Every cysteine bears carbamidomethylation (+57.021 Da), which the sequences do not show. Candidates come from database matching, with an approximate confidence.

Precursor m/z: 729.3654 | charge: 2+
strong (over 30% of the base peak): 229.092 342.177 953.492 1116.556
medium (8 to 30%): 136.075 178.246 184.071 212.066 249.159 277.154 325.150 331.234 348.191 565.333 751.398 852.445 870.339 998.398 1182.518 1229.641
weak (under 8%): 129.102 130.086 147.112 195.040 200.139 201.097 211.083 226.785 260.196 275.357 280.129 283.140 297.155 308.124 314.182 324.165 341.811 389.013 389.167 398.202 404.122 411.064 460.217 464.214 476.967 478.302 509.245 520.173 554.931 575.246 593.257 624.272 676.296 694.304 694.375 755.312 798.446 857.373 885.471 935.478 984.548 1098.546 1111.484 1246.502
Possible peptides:
1. NNLYTTGESFAIK: near certain, 99%
Explained intensity: 65%
Bonds covered: 11 of 12
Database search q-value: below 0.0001
Precursor neutral mass: 1456.716 Da
Peaks accounted for:
- 129.102: y1-H2O
- 130.086: y1-NH3
- 136.075: imm(Y)
- 147.112: y1
- 201.097: a2
- 211.083: b2-H2O
- 212.066: b2-NH3
- 229.092: b2
- 260.196: y2
- 314.182: a3
- 324.165: b3-H2O
- 325.150: b3-NH3
- 331.234: y3
- 342.177: b3
- 389.167: TTGE internal
- 478.302: y4
- 565.333: y5
- 694.375: y6
- 751.398: y7
- 852.445: y8
- 935.478: y9-H2O
- 953.492: y9
- 1098.546: y10-H2O
- 1116.556: y10
- 1229.641: y11
Further peaks fit a co-eluting peptide: IYALQDMDGNYR/2 at m/z 729.84, with b2 277.154, b3 348.191, y4 509.245, y5 624.272, y6 755.312, y7 870.339, y8 998.398, y9 1111.484, y10 1182.518

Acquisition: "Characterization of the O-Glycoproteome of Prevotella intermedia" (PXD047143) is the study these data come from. Material from Prevotella intermedia ATCC 25611 = DSM 20706 was analysed. Conditions of this sample: strain: ATCC 25611. Digestion of the proteins employed trypsin. The spectra were recorded on Orbitrap Fusion Lumos.